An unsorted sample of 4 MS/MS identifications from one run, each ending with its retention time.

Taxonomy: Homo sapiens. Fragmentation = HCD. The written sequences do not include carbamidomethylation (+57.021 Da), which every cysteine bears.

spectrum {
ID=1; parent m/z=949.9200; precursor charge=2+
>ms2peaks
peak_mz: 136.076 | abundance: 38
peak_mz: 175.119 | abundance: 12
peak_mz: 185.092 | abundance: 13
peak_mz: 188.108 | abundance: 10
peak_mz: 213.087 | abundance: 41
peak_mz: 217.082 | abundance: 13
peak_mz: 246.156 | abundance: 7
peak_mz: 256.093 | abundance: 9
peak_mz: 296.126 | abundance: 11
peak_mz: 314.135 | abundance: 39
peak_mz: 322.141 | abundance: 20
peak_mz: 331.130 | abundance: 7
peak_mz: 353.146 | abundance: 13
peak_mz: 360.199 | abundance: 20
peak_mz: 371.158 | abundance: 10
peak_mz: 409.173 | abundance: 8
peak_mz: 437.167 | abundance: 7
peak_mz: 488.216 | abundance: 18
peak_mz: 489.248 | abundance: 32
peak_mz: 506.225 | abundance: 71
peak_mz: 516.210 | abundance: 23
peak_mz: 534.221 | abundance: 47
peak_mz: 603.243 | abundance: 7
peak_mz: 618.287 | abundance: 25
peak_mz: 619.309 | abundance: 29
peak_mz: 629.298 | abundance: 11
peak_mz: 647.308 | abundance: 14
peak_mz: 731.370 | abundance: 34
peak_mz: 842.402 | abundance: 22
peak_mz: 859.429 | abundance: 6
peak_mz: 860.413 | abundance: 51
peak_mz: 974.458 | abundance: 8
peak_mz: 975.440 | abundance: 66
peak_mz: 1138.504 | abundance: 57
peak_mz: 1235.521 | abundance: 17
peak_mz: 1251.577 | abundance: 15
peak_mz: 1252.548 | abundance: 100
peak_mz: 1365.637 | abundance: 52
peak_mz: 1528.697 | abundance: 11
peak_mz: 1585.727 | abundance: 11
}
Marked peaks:
136.076 immonium Y
175.119 y1+
185.092 a2+
213.087 b2+
217.082 int DT
246.156 y2+
296.126 b3-H2O+
314.135 b3+
322.141 int TGY
353.146 b4-H2O+
360.199 y3+
371.158 b4+
437.167 int DTGY
489.248 y4+
506.225 a5+
516.210 b5-H2O+
534.221 b5+
618.287 y5+
619.309 a6+
629.298 b6-H2O+
647.308 b6+
731.370 y6+
842.402 y7-H2O+
860.413 y7+
975.440 y8+
1138.504 y9+
1235.521 y10-NH3+
1252.548 y10+
1365.637 y11+
1528.697 y12+
1585.727 y13+
Candidates: {"PDTGYINYDQ[+0.9840]LEENAR": 0.90}
RT (min): 42.8

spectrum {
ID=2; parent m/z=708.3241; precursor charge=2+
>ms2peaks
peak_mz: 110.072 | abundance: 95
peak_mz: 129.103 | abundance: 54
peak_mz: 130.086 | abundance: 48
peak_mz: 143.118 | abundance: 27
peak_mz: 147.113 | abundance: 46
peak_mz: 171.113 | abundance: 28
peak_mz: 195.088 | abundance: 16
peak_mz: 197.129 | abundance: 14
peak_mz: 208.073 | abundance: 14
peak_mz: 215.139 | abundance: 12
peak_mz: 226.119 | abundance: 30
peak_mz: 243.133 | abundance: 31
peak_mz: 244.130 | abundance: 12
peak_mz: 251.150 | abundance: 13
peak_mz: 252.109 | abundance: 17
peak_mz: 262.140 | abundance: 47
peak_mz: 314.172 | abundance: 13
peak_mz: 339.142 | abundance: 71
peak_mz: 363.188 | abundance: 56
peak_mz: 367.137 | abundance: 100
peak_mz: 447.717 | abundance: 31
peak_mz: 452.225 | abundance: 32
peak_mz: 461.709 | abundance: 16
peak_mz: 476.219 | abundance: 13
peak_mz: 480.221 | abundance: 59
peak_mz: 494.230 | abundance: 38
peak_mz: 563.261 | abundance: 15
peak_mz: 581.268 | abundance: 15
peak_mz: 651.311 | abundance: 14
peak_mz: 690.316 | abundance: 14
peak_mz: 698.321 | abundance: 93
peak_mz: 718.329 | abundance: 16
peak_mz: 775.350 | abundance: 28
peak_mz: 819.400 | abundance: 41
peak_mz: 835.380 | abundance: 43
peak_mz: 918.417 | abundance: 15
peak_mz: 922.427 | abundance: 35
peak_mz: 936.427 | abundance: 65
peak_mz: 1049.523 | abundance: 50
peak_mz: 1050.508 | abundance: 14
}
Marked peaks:
110.072 immonium H
129.103 y1-H2O+
130.086 y1-NH3+
147.113 y1+
195.088 int GH
197.129 int LT-H2O
215.139 int LT
244.130 y2-H2O+
251.150 int HL
252.109 int GGH
262.140 y2+
339.142 a4+
363.188 y3+
367.137 b4+
452.225 a5+
461.709 b9++
476.219 y4-H2O+
480.221 b5+
494.230 y4+
563.261 b6-H2O+
581.268 b6+
698.321 y6+
718.329 b7+
775.350 b8+
835.380 y7+
918.417 y8-H2O+
922.427 b9+
936.427 y8+
Candidates: {"DGGHLTHGFMTDK": 0.99}
RT (min): 49.9

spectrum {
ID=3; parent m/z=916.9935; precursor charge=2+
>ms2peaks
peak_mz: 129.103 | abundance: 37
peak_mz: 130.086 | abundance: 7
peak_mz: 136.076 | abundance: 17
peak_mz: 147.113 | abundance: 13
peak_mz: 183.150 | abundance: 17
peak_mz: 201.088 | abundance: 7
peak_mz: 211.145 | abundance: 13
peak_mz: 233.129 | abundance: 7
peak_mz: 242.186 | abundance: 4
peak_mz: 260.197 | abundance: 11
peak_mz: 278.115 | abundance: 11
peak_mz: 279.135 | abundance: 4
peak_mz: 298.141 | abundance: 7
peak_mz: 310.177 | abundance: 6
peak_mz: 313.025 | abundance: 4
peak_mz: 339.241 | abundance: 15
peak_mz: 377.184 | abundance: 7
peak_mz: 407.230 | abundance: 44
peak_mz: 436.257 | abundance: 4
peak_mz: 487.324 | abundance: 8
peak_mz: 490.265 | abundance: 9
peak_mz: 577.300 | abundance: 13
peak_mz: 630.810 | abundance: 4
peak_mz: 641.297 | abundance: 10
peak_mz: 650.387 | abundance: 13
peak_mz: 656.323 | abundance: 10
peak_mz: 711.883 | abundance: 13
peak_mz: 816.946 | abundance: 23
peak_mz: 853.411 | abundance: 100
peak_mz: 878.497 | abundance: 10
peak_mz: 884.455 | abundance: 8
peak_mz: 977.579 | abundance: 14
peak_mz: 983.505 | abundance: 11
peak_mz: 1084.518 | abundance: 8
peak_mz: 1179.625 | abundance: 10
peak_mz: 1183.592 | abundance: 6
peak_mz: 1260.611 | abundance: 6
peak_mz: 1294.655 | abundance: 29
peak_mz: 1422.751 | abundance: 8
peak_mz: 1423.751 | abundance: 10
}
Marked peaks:
129.103 y1-H2O+
130.086 y1-NH3+
136.076 immonium Y
147.113 y1+
201.088 b2+
242.186 y2-H2O+
260.197 y2+
298.141 b3+
339.241 int PLK
377.184 int VYN
487.324 y4+
490.265 int VYNI
650.387 y5+
656.323 int PLKDSD
711.883 y12++
816.946 y14++
878.497 y7+
977.579 y8+
1084.518 b10+
1179.625 y10+
1183.592 b11+
1294.655 y11+
1422.751 y12+
1423.751 y12+ isotope
Candidates: {"AQ[+0.9840]PLKDSDVEVYNIIK": 0.90}
RT (min): 51.2

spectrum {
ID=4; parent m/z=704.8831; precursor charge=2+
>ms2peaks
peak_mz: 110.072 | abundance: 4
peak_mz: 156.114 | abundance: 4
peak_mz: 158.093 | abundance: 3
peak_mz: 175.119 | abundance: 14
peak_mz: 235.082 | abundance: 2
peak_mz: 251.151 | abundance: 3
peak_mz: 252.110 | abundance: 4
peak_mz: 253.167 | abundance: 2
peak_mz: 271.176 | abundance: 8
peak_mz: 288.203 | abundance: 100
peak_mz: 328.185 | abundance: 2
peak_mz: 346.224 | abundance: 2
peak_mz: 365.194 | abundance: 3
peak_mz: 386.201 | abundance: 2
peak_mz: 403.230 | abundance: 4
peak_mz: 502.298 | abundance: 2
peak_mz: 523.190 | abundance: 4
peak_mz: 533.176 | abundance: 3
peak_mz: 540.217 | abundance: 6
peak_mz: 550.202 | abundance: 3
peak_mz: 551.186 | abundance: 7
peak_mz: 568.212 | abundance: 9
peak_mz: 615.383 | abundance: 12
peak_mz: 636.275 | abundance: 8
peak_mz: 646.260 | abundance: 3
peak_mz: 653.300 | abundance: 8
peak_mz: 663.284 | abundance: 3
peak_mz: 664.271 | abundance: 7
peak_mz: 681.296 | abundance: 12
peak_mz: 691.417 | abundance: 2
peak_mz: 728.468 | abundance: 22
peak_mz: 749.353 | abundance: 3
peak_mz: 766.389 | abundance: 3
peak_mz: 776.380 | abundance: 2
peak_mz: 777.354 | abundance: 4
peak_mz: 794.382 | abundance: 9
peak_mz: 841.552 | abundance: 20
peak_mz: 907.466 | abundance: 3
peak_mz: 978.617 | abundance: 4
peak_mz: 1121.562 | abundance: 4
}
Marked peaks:
110.072 immonium H
158.093 y1-NH3+
175.119 y1+
251.151 int HL
252.110 int NH
271.176 y2-NH3+
288.203 y2+
328.185 int LVD
365.194 int NHL
386.201 y3-NH3+
403.230 y3+
502.298 y4+
540.217 a6+
550.202 b6-H2O+
551.186 b6-NH3+
568.212 b6+
615.383 y5+
653.300 a7+
663.284 b7-H2O+
664.271 b7-NH3+
681.296 b7+
728.468 y6+
766.389 a8+
777.354 b8-NH3+
794.382 b8+
841.552 y7+
907.466 b9+
978.617 y8+
1121.562 b11+
Candidates: {"GGSDNHLILVDLR": 0.99}
RT (min): 44.4